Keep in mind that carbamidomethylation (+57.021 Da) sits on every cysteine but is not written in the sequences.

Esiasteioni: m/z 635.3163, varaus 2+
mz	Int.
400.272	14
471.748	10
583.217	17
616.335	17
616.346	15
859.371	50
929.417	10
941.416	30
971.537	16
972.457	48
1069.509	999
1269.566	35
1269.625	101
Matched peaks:
400.272: y3
583.217: int. PLY[Phospho]E
616.346: y5
859.371: y6
972.457: y7
1069.509: y8
1269.625: p
Candidates, best first:
  TVPLY[Phospho]ESPRK | 80%
  TVPLYES[Phospho]PRK | 15%
The site of the modification is ambiguous.
From protein: DNA damage-binding protein 1 (DDB1, Q16531); Protein positions: 714-723; Protein's organism: Homo sapiens; Neutral mass: 1268.618 Da

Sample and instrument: Sample from Homo sapiens. Conditions of this sample: strain: HEK293T; material: cell lysate; extract: TiO2 phosphopeptide enrichment. The proteins had been digested by trypsin.